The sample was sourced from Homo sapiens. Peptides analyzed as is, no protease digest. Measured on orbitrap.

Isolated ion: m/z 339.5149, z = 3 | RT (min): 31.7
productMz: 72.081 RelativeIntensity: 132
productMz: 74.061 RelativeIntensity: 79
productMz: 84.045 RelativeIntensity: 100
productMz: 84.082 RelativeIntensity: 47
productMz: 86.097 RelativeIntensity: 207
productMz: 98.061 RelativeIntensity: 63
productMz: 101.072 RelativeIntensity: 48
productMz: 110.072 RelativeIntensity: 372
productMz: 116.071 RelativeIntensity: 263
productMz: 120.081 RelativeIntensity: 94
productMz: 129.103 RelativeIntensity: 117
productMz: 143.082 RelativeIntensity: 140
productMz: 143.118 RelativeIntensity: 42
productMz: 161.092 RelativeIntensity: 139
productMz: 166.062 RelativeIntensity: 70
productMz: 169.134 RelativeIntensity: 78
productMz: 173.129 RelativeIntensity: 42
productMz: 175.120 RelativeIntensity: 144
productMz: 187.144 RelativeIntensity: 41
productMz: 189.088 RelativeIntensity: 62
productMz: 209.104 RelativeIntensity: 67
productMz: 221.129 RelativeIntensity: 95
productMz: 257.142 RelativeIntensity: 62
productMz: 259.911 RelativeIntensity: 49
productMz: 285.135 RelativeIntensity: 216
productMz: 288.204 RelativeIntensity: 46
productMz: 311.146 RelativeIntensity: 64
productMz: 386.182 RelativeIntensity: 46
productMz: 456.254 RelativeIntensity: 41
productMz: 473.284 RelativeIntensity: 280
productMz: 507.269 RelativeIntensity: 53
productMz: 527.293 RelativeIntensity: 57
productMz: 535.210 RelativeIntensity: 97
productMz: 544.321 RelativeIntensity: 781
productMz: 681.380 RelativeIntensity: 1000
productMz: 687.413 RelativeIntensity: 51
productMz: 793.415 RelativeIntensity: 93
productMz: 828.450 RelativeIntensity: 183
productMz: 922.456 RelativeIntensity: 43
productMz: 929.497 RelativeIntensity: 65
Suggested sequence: STFHAGQLR
Posterior probability: 99%
Other possibilities: n/a
Mods: none
Error: +2.9 ppm
Matched intensity: 72%
Cleavages seen: 7 of 8
Neutral mass: 1015.523 Da
Order not shown by the fragments: G6-Q7
Annotated peaks: {"74.06": "T immonium", "84.05": "Q-NH3 immonium", "86.10": "L/I immonium", "101.07": "Q immonium", "110.07": "H immonium", "120.08": "F immonium", "161.09": "a2+", "175.12": "y1+", "189.09": "b2+", "209.10": "int HA", "257.14": "int FH-CO", "285.14": "int FH", "288.20": "y2+", "386.18": "int TFH", "456.25": "y4-NH3+", "473.28": "y4+", "527.29": "y5-NH3+", "544.32": "y5+", "681.38": "y6+", "828.45": "y7+", "929.50": "y8+"}